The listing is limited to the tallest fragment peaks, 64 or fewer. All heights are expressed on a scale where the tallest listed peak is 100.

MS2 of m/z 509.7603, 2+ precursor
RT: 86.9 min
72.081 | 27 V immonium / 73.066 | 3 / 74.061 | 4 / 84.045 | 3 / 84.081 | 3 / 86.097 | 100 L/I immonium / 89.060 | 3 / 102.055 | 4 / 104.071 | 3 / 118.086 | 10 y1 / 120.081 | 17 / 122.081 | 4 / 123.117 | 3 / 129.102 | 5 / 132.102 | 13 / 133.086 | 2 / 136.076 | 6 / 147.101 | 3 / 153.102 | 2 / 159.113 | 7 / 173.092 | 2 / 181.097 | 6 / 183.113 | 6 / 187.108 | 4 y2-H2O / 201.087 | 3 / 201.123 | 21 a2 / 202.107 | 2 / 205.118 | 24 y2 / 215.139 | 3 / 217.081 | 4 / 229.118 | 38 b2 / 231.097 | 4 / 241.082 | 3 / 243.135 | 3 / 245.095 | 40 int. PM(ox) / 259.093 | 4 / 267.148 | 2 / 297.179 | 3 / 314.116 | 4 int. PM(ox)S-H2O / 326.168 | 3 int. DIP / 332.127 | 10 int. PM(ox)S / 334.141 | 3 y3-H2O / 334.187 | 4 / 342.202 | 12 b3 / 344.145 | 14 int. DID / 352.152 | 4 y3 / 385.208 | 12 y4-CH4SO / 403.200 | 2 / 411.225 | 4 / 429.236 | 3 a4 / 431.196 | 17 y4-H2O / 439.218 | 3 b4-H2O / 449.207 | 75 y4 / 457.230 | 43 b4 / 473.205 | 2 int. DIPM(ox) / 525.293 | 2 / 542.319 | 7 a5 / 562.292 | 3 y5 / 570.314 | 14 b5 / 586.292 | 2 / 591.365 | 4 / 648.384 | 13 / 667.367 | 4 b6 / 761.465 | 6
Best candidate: LDIDIPM(ox)SV
Estimated confidence: probable, 85%
Lower-ranked matches: LDLDIPM(ox)SV (unlikely, 15%)
PTMs: oxidation on M7
Formula: C44H75N9O16S
Monoisotopic mass: 1017.5052 Da
Precursor error: +0.8 ppm
Observed mass: 1017.506 Da
Residues the ladder does not order: L1-D2

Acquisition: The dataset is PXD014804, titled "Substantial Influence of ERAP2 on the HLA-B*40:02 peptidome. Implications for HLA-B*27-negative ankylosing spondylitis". Sample organism: Homo sapiens. Sample details: strain: HMy2.C1R transfected with HLA-B*40:02; material: B lymphoblastoid cells; extract: HLA class I-bound peptides (W6/32 immunoaffinity, acid elution). The samples were not digested with a protease. Fragmentation by HCD; spectra measured on Q Exactive.